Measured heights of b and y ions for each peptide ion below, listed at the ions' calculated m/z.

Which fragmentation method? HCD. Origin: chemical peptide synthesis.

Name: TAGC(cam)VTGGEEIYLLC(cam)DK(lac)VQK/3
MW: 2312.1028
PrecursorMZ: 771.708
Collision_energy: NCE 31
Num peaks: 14
147.113 100 y(1)
173.092 35 b(2)
230.114 34 b(3)
275.171 37 y(2)
374.240 36 y(3)
574.356 46 y(4)
590.260 6 b(6)
647.282 21 b(7)
689.383 79 y(5)
704.303 3 b(8)
740.889 6 y(11)²⁺
849.413 9 y(6)
962.388 5 b(10)
1723.857 2 y(14)

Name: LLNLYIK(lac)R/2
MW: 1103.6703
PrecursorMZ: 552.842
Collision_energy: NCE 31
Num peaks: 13
175.119 68 y(1)
227.175 56 b(2)
341.218 49 b(3)
375.235 16 y(2)
454.302 4 b(4)
465.787 1 b(7)²⁺
488.319 41 y(3)
617.366 4 b(5)
651.382 93 y(4)
730.450 1 b(6)
764.466 38 y(5)
878.509 100 y(6)
991.594 16 y(7)

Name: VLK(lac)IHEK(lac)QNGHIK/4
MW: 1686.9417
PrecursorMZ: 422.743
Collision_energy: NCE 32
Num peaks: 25
147.113 100 y(1)
199.132 1 y(3)²⁺
213.160 20 b(2)
227.642 6 y(4)²⁺
260.197 35 y(2)
284.664 2 y(5)²⁺
348.693 2 y(6)²⁺
397.256 19 y(3)
412.231 8 b(9)³⁺
413.276 6 b(3)
425.898 5 y(10)³⁺
448.751 4 y(7)²⁺
454.277 24 y(4)
492.604 19 y(11)³⁺
513.272 17 y(8)²⁺
530.298 72 y(12)³⁺
568.320 22 y(5)
581.802 32 y(9)²⁺
638.344 39 y(10)²⁺
696.379 9 y(6)
714.883 2 b(11)²⁺
738.402 27 y(11)²⁺
896.495 3 y(7)
1025.537 6 y(8)
1162.596 5 y(9)

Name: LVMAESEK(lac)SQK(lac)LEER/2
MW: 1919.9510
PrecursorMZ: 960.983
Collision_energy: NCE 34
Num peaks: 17
175.119 29 y(1)
213.160 66 b(2)
304.162 37 y(2)
344.200 19 b(3)
415.237 6 b(4)
433.204 31 y(3)
544.280 5 b(5)
546.288 29 y(4)
746.404 27 y(5)
874.463 20 y(6)
961.495 100 y(7)
1161.611 46 y(8)
1290.654 28 y(9)
1377.686 72 y(10)
1506.728 36 y(11)
1577.765 30 y(12)
1708.806 22 y(13)

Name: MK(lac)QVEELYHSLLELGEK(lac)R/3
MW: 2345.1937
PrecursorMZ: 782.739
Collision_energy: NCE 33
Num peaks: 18
175.119 100 y(1)
332.164 46 b(2)
375.235 42 y(2)
460.222 20 b(3)
561.299 30 y(4)
627.346 15 y(10)²⁺
674.383 23 y(5)
708.878 9 y(11)²⁺
803.426 31 y(6)
894.462 20 y(14)²⁺
916.510 26 y(7)
943.997 15 y(15)²⁺
986.490 11 b(16)²⁺
1008.026 17 y(16)²⁺
1029.594 16 y(8)
1116.626 63 y(9)
1253.685 33 y(10)
1416.748 16 y(11)

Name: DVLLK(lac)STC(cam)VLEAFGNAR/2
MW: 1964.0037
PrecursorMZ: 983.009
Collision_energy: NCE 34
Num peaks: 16
175.119 19 y(1)
215.103 88 b(2)
246.156 7 y(2)
328.187 100 b(3)
360.199 5 y(3)
417.220 29 y(4)
441.271 19 b(4)
564.289 28 y(5)
635.326 46 y(6)
641.387 9 b(5)
665.850 2 b(11)²⁺
728.419 3 b(6)
764.369 35 y(7)
877.453 45 y(8)
976.521 25 y(9)
1524.748 1 y(13)

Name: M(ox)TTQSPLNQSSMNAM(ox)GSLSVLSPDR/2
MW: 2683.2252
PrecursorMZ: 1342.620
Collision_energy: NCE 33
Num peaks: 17
175.119 53 y(1)
249.090 30 b(2)
350.138 14 b(3)
387.199 87 y(3)
474.231 100 y(4)
565.229 31 b(5)
587.315 80 y(5)
686.383 24 y(6)
773.415 45 y(7)
886.499 24 y(8)
973.531 14 y(9)
1030.553 46 y(10)
1177.588 17 y(11)
1248.625 15 y(12)
1362.668 19 y(13)
1580.741 23 y(15)
1667.773 24 y(16)

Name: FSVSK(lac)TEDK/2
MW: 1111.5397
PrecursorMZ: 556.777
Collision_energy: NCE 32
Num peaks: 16
147.113 30 y(1)
235.108 41 b(2)
262.140 14 y(2)
311.166 3 b(5)²⁺
334.176 1 b(3)
346.677 1 y(5)²⁺
390.193 6 y(6)²⁺
391.182 10 y(3)
421.208 2 b(4)
439.727 8 y(7)²⁺
492.230 27 y(4)
692.346 19 y(5)
779.378 100 y(6)
851.415 2 b(7)
878.447 58 y(7)
965.479 51 y(8)

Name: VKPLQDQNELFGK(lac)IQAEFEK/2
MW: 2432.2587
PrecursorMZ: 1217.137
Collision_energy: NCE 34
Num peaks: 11
147.113 27 y(1)
228.171 43 b(2)
276.155 38 y(2)
423.224 69 y(3)
552.266 50 y(4)
623.304 67 y(5)
751.362 61 y(6)
864.446 68 y(7)
1121.584 100 y(9)
1268.652 33 y(10)
1867.907 33 y(15)